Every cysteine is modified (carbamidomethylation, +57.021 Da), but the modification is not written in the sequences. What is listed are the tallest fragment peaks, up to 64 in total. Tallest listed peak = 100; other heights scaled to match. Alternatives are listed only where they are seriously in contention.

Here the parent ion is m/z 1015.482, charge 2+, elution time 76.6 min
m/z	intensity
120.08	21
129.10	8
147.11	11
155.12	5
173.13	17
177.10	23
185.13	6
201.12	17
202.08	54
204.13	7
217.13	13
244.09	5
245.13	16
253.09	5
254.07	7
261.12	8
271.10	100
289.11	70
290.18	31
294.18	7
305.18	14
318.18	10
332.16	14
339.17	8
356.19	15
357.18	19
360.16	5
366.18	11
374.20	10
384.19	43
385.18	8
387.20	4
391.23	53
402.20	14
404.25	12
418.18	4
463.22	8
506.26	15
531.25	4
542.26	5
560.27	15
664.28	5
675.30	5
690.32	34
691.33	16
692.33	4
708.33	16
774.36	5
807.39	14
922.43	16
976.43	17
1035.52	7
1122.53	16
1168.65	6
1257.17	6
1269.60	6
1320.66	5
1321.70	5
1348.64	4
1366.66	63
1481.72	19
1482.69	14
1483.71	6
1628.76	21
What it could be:
1) SNSIFDPFSLDVW[Oxidation]DPFK | 90%
PTMs: oxidation on W13 | Elemental formula: C96H132N20O29 | Calculated monoisotopic mass: 2028.9469 Da | Backbone bonds with an ion: 15 of 16 | Source protein: 17.8 kDa class I heat shock protein (HSP17.8, Q9LNW0) | Protein positions: 14-30 | Species: Arabidopsis thaliana | Order not shown by the fragments: S1-N2
Fragment assignments: 120.08 [F immonium], 129.10 [y1-18], 147.11 [y1], 173.13 [int SI-28], 201.12 [int SI], 202.08 [b2], 217.13 [int PF-28], 245.13 [int PF], 261.12 [a3], 271.10 [b3-18], 289.11 [b3], 294.18 [y2], 332.16 [int PFS], 360.16 [int FDP], 374.20 [y3-17], 384.19 [b4-18], 391.23 [y3], 402.20 [b4], 463.22 [int SIFD], 506.26 [y4], 531.25 [b5-18], 560.27 [int PFSLD], 690.32 [y5-18], 708.33 [y5], 807.39 [y6], 922.43 [y7], 1035.52 [y8], 1122.53 [y9], 1269.60 [y10], 1348.64 [y11-18], 1366.66 [y11], 1481.72 [y12], 1628.76 [y13]

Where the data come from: The sample was obtained from Arabidopsis thaliana. Recorded for this sample: strain: Col-0; material: seedling nuclei; time: 15-day-old seedlings; medium: MS medium with 1% sucrose; extract: nuclear protein extract. Enzyme: trypsin. For these measurements the instrument was Q Exactive Plus.